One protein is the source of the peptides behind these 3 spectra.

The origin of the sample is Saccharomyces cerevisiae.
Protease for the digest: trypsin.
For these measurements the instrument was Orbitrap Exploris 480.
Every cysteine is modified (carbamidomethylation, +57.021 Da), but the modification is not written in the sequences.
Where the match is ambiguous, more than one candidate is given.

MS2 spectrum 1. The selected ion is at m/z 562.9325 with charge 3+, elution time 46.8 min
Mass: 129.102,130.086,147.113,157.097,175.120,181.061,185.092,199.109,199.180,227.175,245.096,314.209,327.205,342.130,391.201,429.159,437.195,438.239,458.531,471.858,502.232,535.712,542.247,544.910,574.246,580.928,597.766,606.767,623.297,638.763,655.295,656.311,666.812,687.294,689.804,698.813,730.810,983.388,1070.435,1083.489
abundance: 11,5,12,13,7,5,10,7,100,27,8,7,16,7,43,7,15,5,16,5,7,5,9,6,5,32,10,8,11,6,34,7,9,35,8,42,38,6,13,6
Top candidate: LISPEDM[+15.9949]QTHQPM[+15.9949]K (99%)
Fragment assignments:
ion	m/z
y(1)+ +K	147.11
y(3)+ +PM[+15.9949]	391.20
y(5)+ +HQ	656.31
y(9)++	574.25
y(10)++ +E	638.76
y(11)++ +P	687.29
y(11)+++	458.53
y(12)++ +S	730.81
b(2)+ +LI	227.18
b(3)+ +S	314.21
y(1)-H2O+	129.10
y(1)-NH3+	130.09
y(3)-CH4SO+	327.21
y(4)-NH3+	502.23
y(9)-CH4SO+	1083.49
y(9)-CH4SO++	542.25
y(10)-CH4SO++	606.77
y(11)-CH4SO++	655.30
y(12)-CH4SO++	698.81
a(2)+	199.18
internal SP-CO	157.10
internal SP	185.09
internal PM[+15.9949]	245.10
internal PED	342.13
internal SPED	429.16

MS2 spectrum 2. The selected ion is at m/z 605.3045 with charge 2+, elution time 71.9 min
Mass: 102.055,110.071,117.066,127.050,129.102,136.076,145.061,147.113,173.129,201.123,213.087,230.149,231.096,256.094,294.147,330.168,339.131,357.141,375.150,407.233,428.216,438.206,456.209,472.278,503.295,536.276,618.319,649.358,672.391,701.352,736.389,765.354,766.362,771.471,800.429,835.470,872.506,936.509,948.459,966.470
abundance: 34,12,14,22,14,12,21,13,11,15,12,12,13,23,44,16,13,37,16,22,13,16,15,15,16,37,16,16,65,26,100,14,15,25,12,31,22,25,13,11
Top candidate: GSETVSIEIM[+15.9949]K (99%)
Fragment assignments:
ion	m/z
y(1)+ +K	147.11
y(2)+ +M[+15.9949]	294.15
y(3)+ +I	407.23
y(4)+ +E	536.28
y(5)+ +I	649.36
y(6)+ +S	736.39
y(7)+ +V	835.47
y(8)+ +T	936.51
b(2)+ +GS	145.06
b(4)+ +ET	375.15
y(1)-H2O+	129.10
y(2)-CH4SO+	230.15
y(4)-CH4SO+	472.28
y(6)-CH4SO+	672.39
y(8)-CH4SO+	872.51
b(2)-H2O+	127.05
b(3)-H2O+	256.09
b(4)-H2O+	357.14
b(5)-H2O+	456.21
a(2)+	117.07
internal TV-CO	173.13
internal TV	201.12
internal ET-H2O	213.09
internal ET	231.10
internal ETV	330.17
imm. E	102.06

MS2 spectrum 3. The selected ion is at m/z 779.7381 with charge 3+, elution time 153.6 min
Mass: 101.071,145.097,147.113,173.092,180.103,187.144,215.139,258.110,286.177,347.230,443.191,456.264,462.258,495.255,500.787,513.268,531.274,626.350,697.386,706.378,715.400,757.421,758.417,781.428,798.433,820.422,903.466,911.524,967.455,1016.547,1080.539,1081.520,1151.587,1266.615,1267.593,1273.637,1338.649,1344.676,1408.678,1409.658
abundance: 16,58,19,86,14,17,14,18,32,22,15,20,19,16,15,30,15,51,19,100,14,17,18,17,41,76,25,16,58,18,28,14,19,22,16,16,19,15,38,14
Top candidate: TALSGTIATIAADALM[+15.9949]NPFDTVK (99%)
Fragment assignments:
ion	m/z
y(1)+ +K	147.11
y(3)+ +TV	347.23
y(4)+ +D	462.26
y(6)+ +PF	706.38
y(7)+ +N	820.42
y(8)+ +M[+15.9949]	967.46
y(9)+ +L	1080.54
y(10)+ +A	1151.59
y(11)+ +D	1266.62
y(13)+ +AA	1408.68
b(2)+ +TA	173.09
b(3)+ +L	286.18
b(6)+ +SGT	531.27
b(8)+ +IA	715.40
y(9)-CH4SO+	1016.55
y(12)-CH4SO+	1273.64
y(13)-CH4SO+	1344.68
b(6)-H2O+	513.27
b(7)-H2O+	626.35
b(8)-H2O+	697.39
b(9)-H2O+	798.43
b(10)-H2O+	911.52
a(2)+	145.10
internal TI-CO	187.14
internal TI	215.14
internal AAD	258.11

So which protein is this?
Mitochondrial RNA-splicing protein MRS4 (MRS4, P23500).

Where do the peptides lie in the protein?
LISPEDMQTHQPMK (109-122), TALSGTIATIAADALMNPFDTVK (123-145), GSETVSIEIMK (241-251).

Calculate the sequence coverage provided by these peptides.
48 of 304 residues; coverage 16%.